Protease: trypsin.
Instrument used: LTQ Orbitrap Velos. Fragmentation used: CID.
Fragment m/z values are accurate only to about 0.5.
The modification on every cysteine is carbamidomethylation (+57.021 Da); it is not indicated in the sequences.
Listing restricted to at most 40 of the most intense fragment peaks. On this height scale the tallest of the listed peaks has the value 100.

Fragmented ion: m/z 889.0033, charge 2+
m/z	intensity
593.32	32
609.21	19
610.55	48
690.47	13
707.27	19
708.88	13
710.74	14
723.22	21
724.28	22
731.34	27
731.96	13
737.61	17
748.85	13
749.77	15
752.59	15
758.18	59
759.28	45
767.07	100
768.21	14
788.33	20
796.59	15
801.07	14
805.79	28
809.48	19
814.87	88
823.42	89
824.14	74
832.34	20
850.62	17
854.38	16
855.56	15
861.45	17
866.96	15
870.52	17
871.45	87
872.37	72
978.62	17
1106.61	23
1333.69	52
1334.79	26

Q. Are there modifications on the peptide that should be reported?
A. None to report.

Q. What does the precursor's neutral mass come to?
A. 1775.992 Da; that is (m/z − 1.00728) times 2.

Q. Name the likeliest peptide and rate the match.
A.
  VLHVGSGSLGAQNIQALL (99%)

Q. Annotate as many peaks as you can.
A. y(8) 870.52, b(6) 593.32, b(9) 850.62, b(11) 978.62, b(12) 1106.61, b(14) 1333.69, b(16)^2+ 767.07, b(17)^2+ 823.42, b(14) isotope 1334.79

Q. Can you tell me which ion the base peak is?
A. The signal at m/z 767.07 corresponds to b(16)^2+, namely the first 16 residues (VLHVGSGSLGAQNIQA), charge 2+.

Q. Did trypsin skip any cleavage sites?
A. None present.